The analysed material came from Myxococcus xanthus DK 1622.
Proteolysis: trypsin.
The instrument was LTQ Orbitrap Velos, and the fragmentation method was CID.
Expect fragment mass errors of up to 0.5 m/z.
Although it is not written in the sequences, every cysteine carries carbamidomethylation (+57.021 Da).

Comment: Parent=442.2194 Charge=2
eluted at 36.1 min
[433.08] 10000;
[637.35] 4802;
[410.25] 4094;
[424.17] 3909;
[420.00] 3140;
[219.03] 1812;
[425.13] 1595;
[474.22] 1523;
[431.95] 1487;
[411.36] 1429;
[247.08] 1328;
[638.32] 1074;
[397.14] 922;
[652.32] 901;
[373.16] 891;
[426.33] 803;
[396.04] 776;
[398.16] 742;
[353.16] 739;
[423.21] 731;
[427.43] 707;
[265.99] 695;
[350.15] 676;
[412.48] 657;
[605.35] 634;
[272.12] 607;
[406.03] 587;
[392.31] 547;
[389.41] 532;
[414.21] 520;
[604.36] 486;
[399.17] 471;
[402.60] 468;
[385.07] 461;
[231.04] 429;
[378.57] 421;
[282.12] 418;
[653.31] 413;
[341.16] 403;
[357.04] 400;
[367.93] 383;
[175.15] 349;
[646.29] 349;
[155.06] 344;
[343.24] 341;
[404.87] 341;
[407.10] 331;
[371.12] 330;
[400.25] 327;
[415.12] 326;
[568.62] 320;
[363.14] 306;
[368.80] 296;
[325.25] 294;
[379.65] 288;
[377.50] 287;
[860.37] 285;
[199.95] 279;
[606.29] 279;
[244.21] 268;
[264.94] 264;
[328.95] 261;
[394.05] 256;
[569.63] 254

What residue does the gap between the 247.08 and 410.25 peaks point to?
The two peaks differ by 163.17; this matches tyrosine (Y), residue mass 163.06.

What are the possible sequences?
M[Oxidation]VYTTPR (0.99)

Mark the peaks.
175.15: y1; 272.12: y2; 373.16: y3; 474.22: y4; 637.35: y5; 247.08: b2; 410.25: b3; 219.03: a2; 433.08: precursor-H2O^2+; 411.36: b3 iso1; 638.32: y5 iso1

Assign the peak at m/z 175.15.
The signal at m/z 175.15 is annotated y1: the last residue (R), charge 1+.

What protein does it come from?
TonB-dependent transporter Oar (oar, P38370), residues 471 to 477 (other genes whose proteins hold it: 1).